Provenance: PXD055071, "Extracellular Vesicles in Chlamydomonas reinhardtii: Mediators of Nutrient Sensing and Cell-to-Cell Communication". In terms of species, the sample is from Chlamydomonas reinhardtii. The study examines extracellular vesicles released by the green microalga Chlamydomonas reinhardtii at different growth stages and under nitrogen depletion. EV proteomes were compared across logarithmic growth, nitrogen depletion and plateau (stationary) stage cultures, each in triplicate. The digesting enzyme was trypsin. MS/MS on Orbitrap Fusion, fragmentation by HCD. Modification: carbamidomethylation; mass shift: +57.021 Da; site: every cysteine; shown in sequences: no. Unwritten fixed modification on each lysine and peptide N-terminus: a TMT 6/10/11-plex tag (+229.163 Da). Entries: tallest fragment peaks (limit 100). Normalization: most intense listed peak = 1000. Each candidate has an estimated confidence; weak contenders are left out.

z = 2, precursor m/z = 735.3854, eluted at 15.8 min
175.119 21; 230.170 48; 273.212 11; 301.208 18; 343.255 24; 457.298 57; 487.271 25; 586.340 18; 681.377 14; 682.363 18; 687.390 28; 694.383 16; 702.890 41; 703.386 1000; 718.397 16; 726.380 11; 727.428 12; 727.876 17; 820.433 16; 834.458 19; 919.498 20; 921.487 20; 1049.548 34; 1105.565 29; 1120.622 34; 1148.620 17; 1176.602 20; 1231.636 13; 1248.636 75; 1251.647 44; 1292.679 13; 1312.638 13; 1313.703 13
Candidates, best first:
  AGEVTFSQVM(ox)R (prob. 90%)
Chemical formula: C60[13C]4H105N16[15N]O20S | Theoretical neutral mass: 1468.7547 Da | Mass error: +1.0 ppm | Explained intensity: 77% | Species: Chlamydomonas reinhardtii | Neutral mass: 1468.756 Da | Stretches of unproven order: G2-E3
What each peak is: 703.386 prec-CH4SO++, 230.170 tag ion, 1049.548 b8, 1120.622 a9, 1105.565 y10-CH4SO, 687.390 b5, 487.271 b3, 175.119 y1, 919.498 y8-CH4SO, 921.487 b7, 834.458 b6, 586.340 b4, 301.208 b1, 1148.620 b9, 820.433 y7-CH4SO, 726.380 prec-H2O++, 273.212 a1